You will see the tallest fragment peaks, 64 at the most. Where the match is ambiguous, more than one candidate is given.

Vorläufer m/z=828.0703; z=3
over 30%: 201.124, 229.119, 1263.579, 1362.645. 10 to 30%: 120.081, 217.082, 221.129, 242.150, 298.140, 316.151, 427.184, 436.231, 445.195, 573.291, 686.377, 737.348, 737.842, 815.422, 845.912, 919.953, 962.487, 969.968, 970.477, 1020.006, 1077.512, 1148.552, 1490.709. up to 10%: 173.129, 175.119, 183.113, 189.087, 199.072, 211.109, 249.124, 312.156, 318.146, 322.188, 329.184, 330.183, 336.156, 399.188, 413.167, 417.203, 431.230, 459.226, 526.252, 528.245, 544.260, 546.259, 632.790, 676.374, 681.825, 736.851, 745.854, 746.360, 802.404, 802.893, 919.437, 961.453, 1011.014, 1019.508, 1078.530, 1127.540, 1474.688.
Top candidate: DLSEVTFSLQVDADFELHNFR - 99%
Mass error: +3.2 ppm | Intensity explained: 85% | Source protein: Protein DDI1 homolog 2 (DDI2, Q5TDH0) | Order not shown by the fragments: D1-L2
Peak labels: 175.119 is y1 | 322.188 is y2 | 436.231 is y3 | 573.291 is y4 | 686.377 is y5 | 815.422 is y6 | 962.487 is y7 | 1077.512 is y8 | 1148.552 is y9 | 1263.579 is y10 | 1362.645 is y11 | 681.825 is y11++ | 1490.709 is y12 | 745.854 is y12++ | 802.404 is y13++ | 845.912 is y14++ | 919.437 is y15++ | 969.968 is y16++ | 1019.508 is y17++ | 1127.540 is y19++ | 229.119 is b2 | 316.151 is b3 | 445.195 is b4 | 544.260 is b5 | 736.851 is y12-H2O++ | 737.348 is y12-NH3++ | 961.453 is y16-NH3++ | 211.109 is b2-H2O | 298.140 is b3-H2O | 427.184 is b4-H2O | 526.252 is b5-H2O | 201.124 is a2 | 189.087 is int. SE-CO | 199.072 is int. SE-H2O | 217.082 is int. SE | 221.129 is int. TF-CO | 242.150 is int. LQ | 249.124 is int. TF | 318.146 is int. TFS-H2O | 329.184 is int. SLQ | 336.156 is int. TFS | 120.081 is imm(F) | 970.477 is y16++ isotope | 1020.006 is y17++ isotope

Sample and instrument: The sample analysed here came from Homo sapiens. The proteins were cleaved with trypsin. Spectra were acquired by HCD fragmentation.